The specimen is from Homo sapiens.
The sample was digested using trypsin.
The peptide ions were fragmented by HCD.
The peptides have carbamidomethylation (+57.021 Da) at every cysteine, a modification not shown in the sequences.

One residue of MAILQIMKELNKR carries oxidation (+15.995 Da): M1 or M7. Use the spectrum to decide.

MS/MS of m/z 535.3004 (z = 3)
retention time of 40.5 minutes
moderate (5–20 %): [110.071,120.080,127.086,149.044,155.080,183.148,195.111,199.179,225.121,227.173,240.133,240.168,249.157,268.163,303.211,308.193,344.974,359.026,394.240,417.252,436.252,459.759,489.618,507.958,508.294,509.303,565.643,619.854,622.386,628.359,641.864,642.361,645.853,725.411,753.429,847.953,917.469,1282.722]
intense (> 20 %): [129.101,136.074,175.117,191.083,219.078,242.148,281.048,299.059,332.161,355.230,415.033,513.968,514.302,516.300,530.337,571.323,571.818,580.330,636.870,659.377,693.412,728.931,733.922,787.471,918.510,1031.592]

Ion evidence (y10^2 at 636.870, y11^2 at 693.412 and y7 at 918.510) fits M1, not M7. M1 is the modified position, so the peptide reads M(+15.99)AILQIMKELNKR.

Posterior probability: 0.99
Identified fragments: {"b2-CH4SO": 155.080, "y1": 175.117, "a2": 191.083, "int. IL-CO": 199.179, "b2": 219.078, "int. IL": 227.173, "int. LQ": 242.148, "b3-CH4SO": 268.163, "y2": 303.211, "b3": 332.161, "int. ILQ": 355.230, "y6^2": 394.240, "y3": 417.252, "y7^2": 459.759, "b5-CH4SO": 509.303, "prec-CH4SO^3": 513.968, "prec-CH4SO^3 isotope": 514.302, "y8^2": 516.300, "y4": 530.337, "y9-H2O^2": 571.323, "y9-NH3^2": 571.818, "y9^2": 580.330, "b6-CH4SO": 622.386, "y10-NH3^2": 628.359, "y10^2": 636.870, "y5": 659.377, "y11^2": 693.412, "y12^2": 728.931, "b7-CH4SO": 753.429, "y6": 787.471, "y7": 918.510, "y8": 1031.592}